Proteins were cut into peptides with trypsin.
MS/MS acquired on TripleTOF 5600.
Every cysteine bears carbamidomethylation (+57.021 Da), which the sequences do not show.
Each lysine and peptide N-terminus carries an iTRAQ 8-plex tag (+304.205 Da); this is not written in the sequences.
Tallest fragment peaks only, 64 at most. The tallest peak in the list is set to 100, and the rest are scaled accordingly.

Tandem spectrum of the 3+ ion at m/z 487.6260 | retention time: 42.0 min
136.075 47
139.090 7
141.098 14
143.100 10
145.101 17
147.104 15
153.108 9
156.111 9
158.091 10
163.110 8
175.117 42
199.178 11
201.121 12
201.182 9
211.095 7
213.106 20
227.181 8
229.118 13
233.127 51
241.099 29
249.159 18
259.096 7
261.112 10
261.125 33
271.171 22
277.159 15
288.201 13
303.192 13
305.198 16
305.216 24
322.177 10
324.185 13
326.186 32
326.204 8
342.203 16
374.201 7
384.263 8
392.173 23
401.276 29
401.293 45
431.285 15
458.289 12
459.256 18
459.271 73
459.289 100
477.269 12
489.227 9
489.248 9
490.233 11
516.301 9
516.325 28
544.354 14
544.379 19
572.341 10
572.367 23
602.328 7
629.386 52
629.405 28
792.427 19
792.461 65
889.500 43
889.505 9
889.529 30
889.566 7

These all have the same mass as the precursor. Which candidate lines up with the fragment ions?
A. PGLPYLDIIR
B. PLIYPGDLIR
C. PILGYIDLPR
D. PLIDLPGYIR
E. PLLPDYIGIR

(A)

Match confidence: confident, 99%
Annotation:
175.117 y1+
288.201 y2+
401.293 y3+
516.325 y4+
629.405 y5+
792.461 y6+
889.505 y7+
459.289 b2+
572.367 b3+
158.091 y1-NH3+
271.171 y2-NH3+
384.263 y3-NH3+
431.285 a2+
544.379 a3+
342.203 int(LDI)
374.201 int(LPY)
489.227 int(PYLD)
136.075 imm Y
305.216 intact tag